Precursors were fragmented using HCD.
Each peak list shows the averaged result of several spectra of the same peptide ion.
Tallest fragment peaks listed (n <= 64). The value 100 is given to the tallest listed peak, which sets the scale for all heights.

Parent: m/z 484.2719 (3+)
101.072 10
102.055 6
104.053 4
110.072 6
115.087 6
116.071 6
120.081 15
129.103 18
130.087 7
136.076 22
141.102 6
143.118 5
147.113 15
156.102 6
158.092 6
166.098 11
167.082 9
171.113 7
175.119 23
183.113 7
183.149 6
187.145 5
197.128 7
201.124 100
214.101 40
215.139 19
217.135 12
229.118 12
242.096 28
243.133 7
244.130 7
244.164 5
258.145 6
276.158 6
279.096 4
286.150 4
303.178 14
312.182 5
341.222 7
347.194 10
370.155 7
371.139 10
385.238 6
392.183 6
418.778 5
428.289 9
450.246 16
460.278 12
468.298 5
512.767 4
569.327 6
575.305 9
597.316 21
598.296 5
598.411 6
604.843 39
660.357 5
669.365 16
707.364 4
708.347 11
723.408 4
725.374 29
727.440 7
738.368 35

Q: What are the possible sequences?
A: LEAGDEVRIPPVR - confident, 99%

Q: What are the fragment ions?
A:
* 102.055 = imm. E
* 158.092 = y1-17
* 175.119 = y1
* 215.139 = a2
* 243.133 = b2
* 418.778 = y7^2+
* 468.298 = y4
* 569.327 = y10^2+
* 604.843 = y11^2+
* 660.357 = y12-18^2+
* 669.365 = y12^2+